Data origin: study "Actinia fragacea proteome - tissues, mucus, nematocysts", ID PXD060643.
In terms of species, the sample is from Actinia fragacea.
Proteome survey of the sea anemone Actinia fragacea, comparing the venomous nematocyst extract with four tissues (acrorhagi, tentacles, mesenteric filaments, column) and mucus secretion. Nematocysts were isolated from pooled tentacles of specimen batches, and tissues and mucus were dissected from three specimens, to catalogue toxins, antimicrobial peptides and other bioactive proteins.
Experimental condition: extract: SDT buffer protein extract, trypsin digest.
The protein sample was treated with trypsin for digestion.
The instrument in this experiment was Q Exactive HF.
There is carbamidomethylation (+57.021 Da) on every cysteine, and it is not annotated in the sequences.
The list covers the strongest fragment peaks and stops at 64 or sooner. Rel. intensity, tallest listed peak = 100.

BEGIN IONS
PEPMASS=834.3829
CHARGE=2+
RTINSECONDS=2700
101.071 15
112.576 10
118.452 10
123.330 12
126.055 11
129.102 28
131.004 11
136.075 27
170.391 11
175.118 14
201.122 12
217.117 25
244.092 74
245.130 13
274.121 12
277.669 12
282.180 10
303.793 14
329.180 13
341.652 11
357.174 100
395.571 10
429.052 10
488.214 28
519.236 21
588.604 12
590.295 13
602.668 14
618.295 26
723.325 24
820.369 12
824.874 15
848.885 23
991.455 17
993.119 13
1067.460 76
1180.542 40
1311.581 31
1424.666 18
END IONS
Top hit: NELMISQEGFDQEK, probability 0.90
Chemical formula: C70H110N18O27S
Bonds covered: 6 of 13
Observed mass: 1666.751 Da
Order not fixed by the main ion series: N1-E2, S6-E8, G9-F10, D11-K14
What each peak is:
  357.174 b3+
  1067.460 y9+
  244.092 b2+
  1180.542 y10+
  1311.581 y11+
  488.214 b4+
  129.102 y1-H2O+
  723.325 y6+
  519.236 y4+
  1424.666 y12+
  101.071 immonium Q
  245.130 internal-LM
  329.180 a3+
  201.122 internal-IS